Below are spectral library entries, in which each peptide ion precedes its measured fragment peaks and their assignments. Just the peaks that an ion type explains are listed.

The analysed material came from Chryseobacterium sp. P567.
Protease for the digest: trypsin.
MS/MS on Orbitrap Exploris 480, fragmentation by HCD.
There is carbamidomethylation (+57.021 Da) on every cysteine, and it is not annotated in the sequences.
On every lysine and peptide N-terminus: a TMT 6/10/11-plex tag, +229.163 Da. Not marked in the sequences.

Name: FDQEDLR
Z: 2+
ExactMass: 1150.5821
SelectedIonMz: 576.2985
x: [112.0868, 120.0805, 157.1083, 158.0923, 175.1188, 230.1700, 244.0928, 270.1924, 271.1764, 288.2028, 349.2438, 377.2385, 386.2032, 403.2299, 492.2653, 592.3287, 620.3236, 642.3199, 643.3051, 660.3307, 721.3708, 749.3657, 775.3565, 846.3811, 847.3663, 864.3919]
height: [2, 1, 1, 6, 24, 14, 1, 1, 8, 100, 3, 6, 1, 4, 21, 2, 8, 2, 1, 12, 4, 10, 4, 1, 2, 68]
annotation: ["imm. R-NH3", "imm. F", "y1-H2O", "y1-NH3", "y1", "whole tag", "internal-DQ", "y2-H2O", "y2-NH3", "y2", "a1", "b1", "y3-NH3", "y3", "b2", "a3", "b3", "y5-H2O", "y5-NH3", "y5", "a4", "b4", "y6", "b5-H2O", "b5-NH3", "b5"]
Probability: 99%

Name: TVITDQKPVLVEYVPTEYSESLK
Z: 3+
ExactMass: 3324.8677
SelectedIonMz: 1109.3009
x: [230.1700, 331.2177, 376.2755, 430.2862, 489.3580, 543.3716, 576.3923, 622.8852, 641.8408, 720.9470, 759.4449, 777.4866, 792.4658, 827.0180, 887.4958, 891.5408, 955.5244, 973.0723, 1022.6049, 1084.5677, 1264.6550, 1275.7030, 1282.6708, 1381.7321, 1544.7991]
height: [43, 14, 33, 12, 12, 9, 16, 25, 17, 22, 28, 40, 11, 36, 8, 82, 9, 67, 34, 6, 6, 9, 100, 12, 8]
annotation: ["whole tag", "b1", "y1", "b2", "y2", "b3", "y3", "b7²⁺", "y9²⁺", "b9²⁺", "b5", "b10²⁺", "y5", "b11²⁺", "b6", "b12²⁺", "y6", "b13²⁺", "b14²⁺", "y7", "y9-H2O", "y18-NH3²⁺", "y9", "y10", "y11"]
Probability: 99%

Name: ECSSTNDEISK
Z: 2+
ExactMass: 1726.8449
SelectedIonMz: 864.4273
x: [230.1700, 331.2177, 359.2127, 376.2757, 463.3078, 491.2485, 519.2427, 576.3914, 578.2805, 606.2756, 665.3096, 687.4231, 693.3067, 705.4342, 766.3594, 776.3455, 794.3527, 820.4621, 855.4236, 880.4009, 908.3969, 934.5005, 1005.4181, 1006.4051, 1023.4238, 1035.5505, 1122.5850, 1124.4666, 1134.4561, 1152.4662, 1209.6138, 1237.5555, 1265.5503, 1334.5746, 1352.5876, 1369.6362]
height: [100, 15, 37, 41, 55, 12, 21, 26, 7, 15, 8, 6, 14, 61, 5, 3, 12, 12, 49, 3, 13, 14, 2, 2, 70, 12, 14, 7, 2, 41, 14, 6, 26, 5, 13, 21]
annotation: ["whole tag", "a1", "b1", "y1", "y2", "a2", "b2", "y3", "a3", "b3", "a4", "y4-H2O", "b4", "y4", "a5", "b5-H2O", "b5", "y5", "precursor-H2O²⁺", "a6", "b6", "y6", "b7-H2O", "b7-NH3", "b7", "y7", "y8", "a8", "b8-H2O", "b8", "y9", "a9", "b9", "b10-H2O", "b10", "y10"]
Probability: 99%

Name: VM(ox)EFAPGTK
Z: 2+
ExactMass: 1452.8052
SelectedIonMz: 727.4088
x: [120.0806, 230.1698, 301.2434, 329.2383, 376.2753, 412.2753, 460.2974, 476.2753, 477.3220, 534.3432, 541.3180, 577.3223, 605.3163, 631.3968, 688.3864, 695.4099, 702.4347, 718.4103, 759.4224, 823.4191, 849.5000, 960.5307, 978.5388, 1061.5781, 1125.5919]
height: [1, 35, 15, 9, 12, 2, 1, 1, 6, 2, 5, 1, 2, 27, 6, 100, 6, 2, 11, 5, 4, 2, 4, 7, 1]
annotation: ["imm. F", "whole tag", "a1", "b1", "y1", "b2-CH4SO", "y2-NH3", "b2", "y2", "y3", "b3-CH4SO", "a3", "b3", "y4", "b4-CH4SO", "precursor-CH4SO²⁺", "y5", "precursor-H2O²⁺", "b5-CH4SO", "b5", "y6", "y7-H2O", "y7", "y8-CH4SO", "y8"]
Probability: 99%